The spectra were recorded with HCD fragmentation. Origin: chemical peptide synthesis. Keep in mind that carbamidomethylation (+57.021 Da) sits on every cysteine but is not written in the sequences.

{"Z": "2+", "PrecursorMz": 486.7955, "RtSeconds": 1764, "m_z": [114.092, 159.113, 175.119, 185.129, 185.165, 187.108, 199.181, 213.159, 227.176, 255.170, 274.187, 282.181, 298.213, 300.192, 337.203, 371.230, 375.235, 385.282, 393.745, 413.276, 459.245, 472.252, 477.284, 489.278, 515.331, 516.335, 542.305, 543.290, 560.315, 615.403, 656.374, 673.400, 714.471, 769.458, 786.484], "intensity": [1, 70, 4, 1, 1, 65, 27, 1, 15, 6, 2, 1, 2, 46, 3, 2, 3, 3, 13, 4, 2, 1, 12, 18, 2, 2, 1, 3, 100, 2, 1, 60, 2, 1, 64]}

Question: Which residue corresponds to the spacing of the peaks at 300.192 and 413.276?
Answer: The residue mass of leucine or isoleucine (L/I) is 113.084, which matches the gap of 113.084.

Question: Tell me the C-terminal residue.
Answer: R, arginine.

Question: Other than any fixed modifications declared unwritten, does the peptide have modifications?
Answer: No, there is none to report.

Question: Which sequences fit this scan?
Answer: {"SVLIANTVR": "99%"}

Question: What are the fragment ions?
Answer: [(560.32, "y5"), (159.11, "a2"), (187.11, "b2"), (786.48, "y7"), (673.40, "y6"), (300.19, "b3"), (199.18, "internal LI-CO"), (489.28, "y4"), (227.18, "internal LI"), (393.75, "y7 2+"), (413.28, "b4"), (175.12, "y1"), (543.29, "y5-NH3"), (375.24, "y3"), (385.28, "a4"), (337.20, "y6 2+"), (274.19, "y2"), (298.21, "internal LIA"), (656.37, "y6-NH3"), (213.16, "internal VL"), (769.46, "y7-NH3"), (542.31, "y5-H2O"), (282.18, "b3-H2O"), (472.25, "y4-NH3"), (185.13, "internal IA"), (185.17, "internal VL-CO")]

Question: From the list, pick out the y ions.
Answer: y1, y2, y3, y4, y5, y6 and y7.

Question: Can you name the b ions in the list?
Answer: b2, b3 and b4.